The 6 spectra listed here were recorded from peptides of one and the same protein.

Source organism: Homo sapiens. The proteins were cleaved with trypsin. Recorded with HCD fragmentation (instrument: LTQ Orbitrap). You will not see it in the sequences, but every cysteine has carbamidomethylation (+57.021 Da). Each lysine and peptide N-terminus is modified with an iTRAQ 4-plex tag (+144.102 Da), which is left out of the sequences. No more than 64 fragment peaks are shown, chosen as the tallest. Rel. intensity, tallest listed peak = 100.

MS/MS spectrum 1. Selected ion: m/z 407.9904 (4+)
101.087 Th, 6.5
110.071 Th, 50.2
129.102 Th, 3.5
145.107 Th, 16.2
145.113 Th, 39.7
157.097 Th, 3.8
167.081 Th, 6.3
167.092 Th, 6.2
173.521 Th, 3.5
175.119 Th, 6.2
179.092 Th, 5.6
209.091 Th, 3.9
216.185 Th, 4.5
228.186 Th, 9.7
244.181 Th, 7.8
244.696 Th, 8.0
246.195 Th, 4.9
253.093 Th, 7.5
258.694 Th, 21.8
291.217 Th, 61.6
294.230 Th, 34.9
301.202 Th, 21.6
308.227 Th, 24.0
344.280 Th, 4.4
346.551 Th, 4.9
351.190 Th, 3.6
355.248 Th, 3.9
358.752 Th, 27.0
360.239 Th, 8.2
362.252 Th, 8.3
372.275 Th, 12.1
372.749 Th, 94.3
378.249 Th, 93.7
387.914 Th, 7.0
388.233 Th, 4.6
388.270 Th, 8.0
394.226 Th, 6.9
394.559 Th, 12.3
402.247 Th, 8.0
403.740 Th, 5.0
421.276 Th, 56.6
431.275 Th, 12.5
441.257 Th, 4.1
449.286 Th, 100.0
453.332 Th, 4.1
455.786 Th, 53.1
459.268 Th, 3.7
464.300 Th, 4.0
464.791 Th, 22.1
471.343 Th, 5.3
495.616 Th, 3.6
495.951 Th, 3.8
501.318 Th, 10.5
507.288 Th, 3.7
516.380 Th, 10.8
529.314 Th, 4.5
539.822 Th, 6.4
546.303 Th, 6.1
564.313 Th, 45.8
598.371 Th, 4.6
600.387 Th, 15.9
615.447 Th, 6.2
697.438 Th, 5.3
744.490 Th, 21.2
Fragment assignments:
291.22 y1
378.25 y2
449.29 y3
564.31 y4
351.19 y5^2
244.18 b1
516.38 b2
258.69 b2^2
615.45 b3
308.23 b3^2
744.49 b4
372.75 b4^2
421.28 b5^2
464.79 b6^2
394.23 b8^3
360.24 y2-H2O
431.28 y3-H2O
546.30 y4-H2O
455.79 b6-H2O^2
216.19 a1
253.09 HD internal
344.28 KV-CO internal
372.28 KV internal
501.32 KVE internal
598.37 KVEP internal
110.07 immonium H
Call: VKVEPSHDASK
Chance of being right: 99%

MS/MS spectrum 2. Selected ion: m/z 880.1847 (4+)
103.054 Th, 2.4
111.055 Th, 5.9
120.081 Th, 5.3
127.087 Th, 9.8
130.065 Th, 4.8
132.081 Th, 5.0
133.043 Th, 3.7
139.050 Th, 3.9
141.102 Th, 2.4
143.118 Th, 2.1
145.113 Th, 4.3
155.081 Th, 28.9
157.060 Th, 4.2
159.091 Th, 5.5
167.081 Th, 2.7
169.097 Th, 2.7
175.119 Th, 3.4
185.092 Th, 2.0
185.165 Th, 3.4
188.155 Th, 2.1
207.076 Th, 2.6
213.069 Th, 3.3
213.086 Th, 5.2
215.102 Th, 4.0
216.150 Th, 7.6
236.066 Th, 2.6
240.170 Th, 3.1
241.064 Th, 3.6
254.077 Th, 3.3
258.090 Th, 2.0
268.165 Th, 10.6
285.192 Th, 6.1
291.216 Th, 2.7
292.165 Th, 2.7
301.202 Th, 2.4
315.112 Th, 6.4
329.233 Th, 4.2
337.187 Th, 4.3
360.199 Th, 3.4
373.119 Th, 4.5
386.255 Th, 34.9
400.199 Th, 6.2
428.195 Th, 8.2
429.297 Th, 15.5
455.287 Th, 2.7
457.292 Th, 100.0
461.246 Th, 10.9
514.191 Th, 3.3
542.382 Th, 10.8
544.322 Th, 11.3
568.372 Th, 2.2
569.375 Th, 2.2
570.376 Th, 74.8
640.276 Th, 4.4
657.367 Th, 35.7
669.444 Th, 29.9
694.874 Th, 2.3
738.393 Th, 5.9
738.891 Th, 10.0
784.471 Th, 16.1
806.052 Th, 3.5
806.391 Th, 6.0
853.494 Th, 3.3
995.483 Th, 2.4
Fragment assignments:
175.12 y1
360.20 y3
461.25 y4
657.37 y6
544.32 y9^2
694.87 y11^2
738.39 y12^2
806.05 y20^3
216.15 b1
329.23 b2
386.26 b3
457.29 b4
570.38 b5
669.44 b6
784.47 b7
853.49 b8-H2O
188.16 a1
429.30 a4
542.38 a5
127.09 PG-CO internal
141.10 AP-CO internal
155.08 PG internal
169.10 AP internal
185.09 PD-CO internal
213.09 PD internal
215.10 VD internal
258.09 CP internal
268.17 PGL internal
373.12 CPD internal
428.20 PGLC internal
514.19 PDWD internal
640.28 PGLCPD internal
133.04 immonium C(cam)
159.09 immonium W
738.89 y12^2 13C
806.39 y20^3 13C
Call: ALGALVDSCAPGLCPDWDSWDASKPVTNAR
Chance of being right: 99%

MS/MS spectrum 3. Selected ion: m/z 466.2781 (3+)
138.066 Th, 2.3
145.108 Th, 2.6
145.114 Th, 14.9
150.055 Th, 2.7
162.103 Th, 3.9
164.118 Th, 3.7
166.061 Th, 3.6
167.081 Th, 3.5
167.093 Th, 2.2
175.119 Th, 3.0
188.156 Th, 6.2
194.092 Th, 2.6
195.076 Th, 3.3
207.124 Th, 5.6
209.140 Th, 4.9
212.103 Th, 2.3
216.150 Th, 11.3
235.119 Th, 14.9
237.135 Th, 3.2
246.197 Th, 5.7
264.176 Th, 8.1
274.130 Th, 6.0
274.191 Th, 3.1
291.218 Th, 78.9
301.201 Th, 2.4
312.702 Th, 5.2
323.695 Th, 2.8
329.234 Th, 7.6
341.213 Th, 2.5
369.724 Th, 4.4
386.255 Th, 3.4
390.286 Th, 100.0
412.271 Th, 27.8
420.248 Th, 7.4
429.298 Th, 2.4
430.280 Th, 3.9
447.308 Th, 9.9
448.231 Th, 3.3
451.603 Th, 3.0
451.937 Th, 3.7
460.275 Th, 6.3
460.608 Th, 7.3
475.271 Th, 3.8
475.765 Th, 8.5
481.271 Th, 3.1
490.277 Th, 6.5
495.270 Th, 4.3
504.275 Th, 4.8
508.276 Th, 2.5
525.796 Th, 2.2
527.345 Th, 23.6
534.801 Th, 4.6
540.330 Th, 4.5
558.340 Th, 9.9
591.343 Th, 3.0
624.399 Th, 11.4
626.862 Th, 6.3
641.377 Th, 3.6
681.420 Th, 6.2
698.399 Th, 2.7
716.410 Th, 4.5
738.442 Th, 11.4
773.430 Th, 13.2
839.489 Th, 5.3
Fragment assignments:
291.22 y1
390.29 y2
527.35 y3
264.18 y3^2
624.40 y4
312.70 y4^2
681.42 y5
341.21 y5^2
738.44 y6
369.72 y6^2
839.49 y7
420.25 y7^2
534.80 y9^2
591.34 y10^2
216.15 b1
329.23 b2
430.28 b3
558.34 b4
716.41 b6
773.43 b7
504.28 b9^2
274.19 y1-NH3
475.27 y8-H2O^2
475.77 y8-NH3^2
525.80 y9-H2O^2
412.27 b3-H2O
540.33 b4-H2O
641.38 b5-H2O
698.40 b6-H2O
495.27 b9-H2O^2
460.28 parent-H2O^3
460.61 parent-NH3^3
207.12 PH-CO internal
209.14 HV-CO internal
212.10 GGP internal
235.12 PH internal
237.14 HV internal
Call: ALTQTGGPHVK
Chance of being right: 99%

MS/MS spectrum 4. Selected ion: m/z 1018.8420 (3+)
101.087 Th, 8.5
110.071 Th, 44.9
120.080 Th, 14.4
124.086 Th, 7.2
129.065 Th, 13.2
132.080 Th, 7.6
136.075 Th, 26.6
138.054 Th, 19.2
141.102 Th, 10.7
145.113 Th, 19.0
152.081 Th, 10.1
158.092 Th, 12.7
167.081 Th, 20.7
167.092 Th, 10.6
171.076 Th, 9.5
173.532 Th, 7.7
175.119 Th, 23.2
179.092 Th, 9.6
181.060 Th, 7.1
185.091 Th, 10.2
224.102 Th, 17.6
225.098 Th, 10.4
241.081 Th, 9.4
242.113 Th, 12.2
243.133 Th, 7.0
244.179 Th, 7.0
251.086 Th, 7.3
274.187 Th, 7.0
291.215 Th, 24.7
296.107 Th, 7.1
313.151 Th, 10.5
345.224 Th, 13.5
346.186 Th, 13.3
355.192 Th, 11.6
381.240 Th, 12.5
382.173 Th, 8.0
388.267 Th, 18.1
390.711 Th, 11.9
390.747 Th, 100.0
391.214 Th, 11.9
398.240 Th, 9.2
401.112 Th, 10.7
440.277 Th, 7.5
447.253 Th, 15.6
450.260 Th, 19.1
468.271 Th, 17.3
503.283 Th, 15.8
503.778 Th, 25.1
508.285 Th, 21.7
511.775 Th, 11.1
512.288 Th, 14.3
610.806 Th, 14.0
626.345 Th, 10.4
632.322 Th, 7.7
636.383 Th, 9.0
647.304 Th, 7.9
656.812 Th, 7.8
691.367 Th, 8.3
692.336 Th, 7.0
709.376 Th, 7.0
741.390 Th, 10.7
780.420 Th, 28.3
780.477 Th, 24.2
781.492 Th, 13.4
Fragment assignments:
175.12 y1
274.19 y2
345.22 y3
508.29 y4
780.48 y5
390.75 y5^2
512.29 y7^2
626.35 y9^2
741.39 y11^2
244.18 b1
381.24 b2
468.27 b3
709.38 b6
355.19 b6^2
780.42 b7
390.71 b7^2
447.25 b8^2
511.78 b9^2
158.09 y1-NH3
503.28 y7-H2O^2
503.78 y7-NH3^2
450.26 b3-H2O
691.37 b6-H2O
346.19 b6-H2O^2
647.30 b11-H2O^2
440.28 a3
129.07 GA internal
167.08 SP-H2O internal
185.09 SP internal
224.10 PSG-H2O internal
225.10 HS internal
242.11 PSG internal
243.13 LE internal
313.15 PSGA internal
110.07 immonium H
136.08 immonium Y
391.21 b7^2 13C
Call: VHSPSGALEECYVTEIDQDKYAVR
Chance of being right: 99%

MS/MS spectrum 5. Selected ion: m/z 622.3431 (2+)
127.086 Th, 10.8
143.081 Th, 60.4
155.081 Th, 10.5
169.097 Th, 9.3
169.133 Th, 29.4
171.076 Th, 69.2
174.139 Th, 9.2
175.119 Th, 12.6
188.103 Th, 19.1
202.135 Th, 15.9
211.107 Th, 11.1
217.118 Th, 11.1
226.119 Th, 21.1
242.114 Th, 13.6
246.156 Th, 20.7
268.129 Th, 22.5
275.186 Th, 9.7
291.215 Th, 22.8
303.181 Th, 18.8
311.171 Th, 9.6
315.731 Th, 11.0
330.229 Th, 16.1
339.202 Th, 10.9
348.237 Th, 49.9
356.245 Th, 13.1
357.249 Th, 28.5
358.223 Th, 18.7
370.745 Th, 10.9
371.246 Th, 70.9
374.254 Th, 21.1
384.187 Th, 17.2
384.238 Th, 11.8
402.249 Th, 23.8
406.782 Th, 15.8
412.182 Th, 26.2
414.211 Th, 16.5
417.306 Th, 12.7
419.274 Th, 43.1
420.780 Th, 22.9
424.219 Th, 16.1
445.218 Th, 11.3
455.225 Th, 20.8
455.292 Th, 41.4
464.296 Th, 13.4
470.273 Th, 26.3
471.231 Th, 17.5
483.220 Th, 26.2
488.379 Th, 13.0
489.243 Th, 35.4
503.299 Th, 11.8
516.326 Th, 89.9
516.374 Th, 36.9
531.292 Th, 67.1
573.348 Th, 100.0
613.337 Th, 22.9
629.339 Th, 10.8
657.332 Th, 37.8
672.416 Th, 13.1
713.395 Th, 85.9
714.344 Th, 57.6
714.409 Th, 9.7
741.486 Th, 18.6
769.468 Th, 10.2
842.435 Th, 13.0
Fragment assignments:
175.12 y1
246.16 y2
713.40 y6
842.44 y7
202.14 b1
303.18 b2
402.25 b3
531.29 b4
470.27 y4-H2O
384.24 b3-H2O
174.14 a1
275.19 a2
374.25 a3
503.30 a4
613.34 parent-H2O^2
339.20 PQL internal
Call: GTVEPQLEAR
Chance of being right: 99%

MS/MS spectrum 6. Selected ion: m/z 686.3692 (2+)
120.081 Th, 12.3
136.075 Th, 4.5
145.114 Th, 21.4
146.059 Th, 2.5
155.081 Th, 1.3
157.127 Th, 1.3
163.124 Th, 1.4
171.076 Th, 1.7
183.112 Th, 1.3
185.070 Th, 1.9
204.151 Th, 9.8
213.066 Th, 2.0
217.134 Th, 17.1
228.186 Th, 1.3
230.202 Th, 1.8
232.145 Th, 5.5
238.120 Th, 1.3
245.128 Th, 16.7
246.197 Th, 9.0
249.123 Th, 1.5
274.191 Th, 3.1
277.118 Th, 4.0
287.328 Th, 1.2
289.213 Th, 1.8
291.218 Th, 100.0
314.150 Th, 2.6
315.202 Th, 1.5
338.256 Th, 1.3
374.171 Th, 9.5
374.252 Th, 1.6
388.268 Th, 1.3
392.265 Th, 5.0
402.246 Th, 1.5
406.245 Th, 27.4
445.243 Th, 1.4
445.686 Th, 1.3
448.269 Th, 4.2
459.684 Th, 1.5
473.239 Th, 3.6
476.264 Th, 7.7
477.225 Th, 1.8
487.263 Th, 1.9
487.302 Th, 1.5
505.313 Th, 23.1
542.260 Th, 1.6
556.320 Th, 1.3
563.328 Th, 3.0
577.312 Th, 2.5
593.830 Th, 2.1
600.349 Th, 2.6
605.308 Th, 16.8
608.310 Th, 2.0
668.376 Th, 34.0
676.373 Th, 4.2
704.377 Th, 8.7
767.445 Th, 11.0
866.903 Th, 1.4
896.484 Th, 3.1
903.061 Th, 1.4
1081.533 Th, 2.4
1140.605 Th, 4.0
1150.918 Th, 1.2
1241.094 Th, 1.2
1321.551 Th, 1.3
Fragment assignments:
291.22 y1
406.25 y2
505.31 y3
668.38 y4
767.45 y5
896.48 y6
1140.61 y8
232.15 b1
476.26 b3
605.31 b4
704.38 b5
1081.53 b8
274.19 y1-NH3
487.30 y3-H2O
448.27 a3
577.31 a4
217.13 PF-CO internal
245.13 PF internal
249.12 FE-CO internal
277.12 FE internal
374.17 PFE internal
473.24 PFEV internal
120.08 immonium F
136.08 immonium Y
Call: SPFEVYVDK
Chance of being right: 99%

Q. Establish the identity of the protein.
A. Filamin-A (FLNA, P21333).